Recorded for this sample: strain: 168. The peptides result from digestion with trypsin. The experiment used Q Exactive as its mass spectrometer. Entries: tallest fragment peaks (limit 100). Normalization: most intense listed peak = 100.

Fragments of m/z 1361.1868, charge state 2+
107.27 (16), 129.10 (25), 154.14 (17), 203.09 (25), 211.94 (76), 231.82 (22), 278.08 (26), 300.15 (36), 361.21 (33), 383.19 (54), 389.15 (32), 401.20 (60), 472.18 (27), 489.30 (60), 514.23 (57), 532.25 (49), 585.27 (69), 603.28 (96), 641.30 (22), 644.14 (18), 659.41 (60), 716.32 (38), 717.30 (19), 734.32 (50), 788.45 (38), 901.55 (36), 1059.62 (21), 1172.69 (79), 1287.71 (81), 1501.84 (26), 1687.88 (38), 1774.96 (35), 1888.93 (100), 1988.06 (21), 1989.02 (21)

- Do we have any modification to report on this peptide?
  Modifications to report: none.

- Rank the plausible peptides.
    ADLTMAMVNSGETIDLSAIEGIKVDK, confident

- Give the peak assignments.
  y1-H2O (129.10), int MA (203.09), b3 (300.15), y3 (361.21), b4-H2O (383.19), b4 (401.20), y4 (489.30), b5-H2O (514.23), b5 (532.25), b6-H2O (585.27), b6 (603.28), y6 (659.41), b7-H2O (716.32), b7 (734.32), y7 (788.45), y8 (901.55), y10 (1059.62), y11 (1172.69), y12 (1287.71), y14 (1501.84), y16 (1687.88), y17 (1774.96), y19 (1988.06)

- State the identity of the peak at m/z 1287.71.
  The ion observed at m/z 1287.71 is y12. It represents the last 12 residues (DLSAIEGIKVDK), charge 1+.

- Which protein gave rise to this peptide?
  Pyrimidine-nucleoside phosphorylase (pdp, P39142), residues 56 to 81.